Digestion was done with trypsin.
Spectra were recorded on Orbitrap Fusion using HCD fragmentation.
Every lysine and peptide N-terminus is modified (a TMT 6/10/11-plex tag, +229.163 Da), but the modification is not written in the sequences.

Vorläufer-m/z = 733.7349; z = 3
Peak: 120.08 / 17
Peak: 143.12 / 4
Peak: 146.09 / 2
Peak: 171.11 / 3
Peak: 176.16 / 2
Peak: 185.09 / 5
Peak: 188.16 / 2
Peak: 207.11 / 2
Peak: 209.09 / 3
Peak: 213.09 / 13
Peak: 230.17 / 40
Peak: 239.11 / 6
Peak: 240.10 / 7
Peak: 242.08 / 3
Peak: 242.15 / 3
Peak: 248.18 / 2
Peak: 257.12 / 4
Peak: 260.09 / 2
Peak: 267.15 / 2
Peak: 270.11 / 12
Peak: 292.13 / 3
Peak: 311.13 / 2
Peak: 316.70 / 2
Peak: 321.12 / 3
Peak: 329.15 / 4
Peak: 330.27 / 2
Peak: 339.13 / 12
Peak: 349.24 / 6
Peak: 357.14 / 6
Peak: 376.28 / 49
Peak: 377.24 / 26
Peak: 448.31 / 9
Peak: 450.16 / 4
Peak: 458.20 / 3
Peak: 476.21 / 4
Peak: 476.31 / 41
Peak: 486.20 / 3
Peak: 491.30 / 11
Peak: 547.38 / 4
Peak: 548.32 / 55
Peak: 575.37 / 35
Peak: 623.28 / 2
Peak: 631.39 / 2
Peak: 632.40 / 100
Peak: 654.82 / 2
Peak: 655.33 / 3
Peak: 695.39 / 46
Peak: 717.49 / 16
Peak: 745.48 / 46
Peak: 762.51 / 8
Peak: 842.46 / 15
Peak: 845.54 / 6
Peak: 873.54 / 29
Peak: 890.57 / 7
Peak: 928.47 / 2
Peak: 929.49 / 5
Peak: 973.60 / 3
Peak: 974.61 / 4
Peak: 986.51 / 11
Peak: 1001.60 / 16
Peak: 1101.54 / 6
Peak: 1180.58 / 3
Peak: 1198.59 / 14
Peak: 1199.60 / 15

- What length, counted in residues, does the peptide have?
  16 residues in total.

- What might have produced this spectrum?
  FVVGLQQPDGSFFGDK
Estimated confidence: very high

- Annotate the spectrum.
  120.08 -> imm(F), 143.12 -> internal GL-CO, 171.11 -> internal GL, 185.09 -> internal PD-CO, 213.09 -> internal PD, 230.17 -> tag ion, 242.08 -> internal DGS-H2O, 242.15 -> internal LQ, 257.12 -> internal QQ, 260.09 -> internal DGS, 270.11 -> internal PDG, 292.13 -> internal GSF, 349.24 -> a1+, 357.14 -> internal PDGS, 376.28 -> y1+, 377.24 -> b1+, 448.31 -> a2+, 476.31 -> b2+, 491.30 -> y2+, 547.38 -> a3+, 548.32 -> y3+, 575.37 -> b3+, 632.40 -> b4+, 654.82 -> y10-H2O++, 655.33 -> y10-H2O++ 13C, 695.39 -> y4+, 717.49 -> a5+, 745.48 -> b5+, 842.46 -> y5+, 845.54 -> a6+, 873.54 -> b6+, 929.49 -> y6+, 973.60 -> a7+, 974.61 -> a7+ 13C, 986.51 -> y7+, 1001.60 -> b7+, 1101.54 -> y8+, 1180.58 -> y9-H2O+, 1198.59 -> y9+, 1199.60 -> y9+ 13C

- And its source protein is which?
  Geranylgeranyl transferase type-2 subunit beta (RabGGTb, Q9XZ68), residues 134 to 149.

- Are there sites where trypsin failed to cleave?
  No, none.

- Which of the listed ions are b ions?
  b1, b2, b3, b4, b5, b6 and b7.

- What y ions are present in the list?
  y1, y2, y3, y4, y5, y6, y7, y8 and y9.